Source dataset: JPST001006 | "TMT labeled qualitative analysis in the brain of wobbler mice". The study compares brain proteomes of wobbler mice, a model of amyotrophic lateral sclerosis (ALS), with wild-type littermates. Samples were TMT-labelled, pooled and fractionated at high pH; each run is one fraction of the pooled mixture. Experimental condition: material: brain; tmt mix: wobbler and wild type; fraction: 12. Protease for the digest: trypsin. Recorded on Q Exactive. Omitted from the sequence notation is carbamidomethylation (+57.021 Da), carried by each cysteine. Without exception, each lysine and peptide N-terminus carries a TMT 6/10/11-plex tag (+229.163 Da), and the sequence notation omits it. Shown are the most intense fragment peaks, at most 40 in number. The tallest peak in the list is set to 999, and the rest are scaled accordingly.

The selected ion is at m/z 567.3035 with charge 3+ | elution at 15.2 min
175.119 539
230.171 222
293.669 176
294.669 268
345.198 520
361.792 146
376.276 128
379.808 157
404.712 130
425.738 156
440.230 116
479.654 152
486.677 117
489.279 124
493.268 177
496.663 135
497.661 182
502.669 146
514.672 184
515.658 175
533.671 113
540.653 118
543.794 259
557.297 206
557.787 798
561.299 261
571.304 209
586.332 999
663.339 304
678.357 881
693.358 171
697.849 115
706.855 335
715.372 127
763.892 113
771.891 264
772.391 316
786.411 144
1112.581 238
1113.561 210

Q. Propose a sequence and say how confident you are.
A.
1. DSRPASAAEPGGSLR (prob. 0.99)

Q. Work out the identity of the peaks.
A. y1 +R 175.119, y5 489.279, y6 +P 586.332, y6++ 293.669, y7 +E 715.372, y8 +A 786.411, y12 1112.581, y14++ +SR 678.357, b1 +D 345.198, b3++ +SR 294.669, b8++ 493.268, b9++ +E 557.787, b12++ +PGG 663.339, b13++ +S 706.855, b3-NH3 571.304, b13-H2O++ 697.849, precursor-H2O+++ 561.299, cleaved tag 230.171